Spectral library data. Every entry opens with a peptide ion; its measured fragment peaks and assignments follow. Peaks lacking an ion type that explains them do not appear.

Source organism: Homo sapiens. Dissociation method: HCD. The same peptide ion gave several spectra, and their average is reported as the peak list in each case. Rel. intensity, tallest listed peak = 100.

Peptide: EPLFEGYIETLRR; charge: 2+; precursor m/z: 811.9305
112.09	4	imm R-NH3
120.08	29	imm F
136.08	3	imm Y
175.12	42	y1
183.15	11	internal PL-CO
199.11	13	a2
209.09	8	b2-H2O
211.14	10	internal PL
227.10	7	b2
233.17	11	internal LF-CO
249.12	2	internal FE-CO
261.16	4	internal LF
277.12	9	internal FE
322.18	11	b3-H2O
334.14	6	internal FEG
340.19	4	b3
358.21	4	internal PLF
390.20	3	internal LFE
459.26	3	a4
469.25	8	b4-H2O
487.26	7	b4
504.29	25	y8(2+)
528.33	7	y4-NH3
545.35	10	y4
568.81	4	y9(2+)
598.29	5	b5-H2O
642.34	11	y10(2+)
655.31	5	b6-H2O
657.37	10	y5-NH3
674.40	4	y5
698.88	10	y11(2+)
738.41	2	y12-H2O(2+)
738.90	5	y12-NH3(2+)
747.41	72	y12(2+)
770.45	10	y6-NH3
787.48	4	y6
802.93	100	precursor-H2O(2+)
933.52	5	y7-NH3
990.54	20	y8-NH3
1007.57	12	y8
1119.58	12	y9-NH3
1136.61	7	y9
1266.65	6	y10-NH3
1283.68	3	y10
Confidence: 99%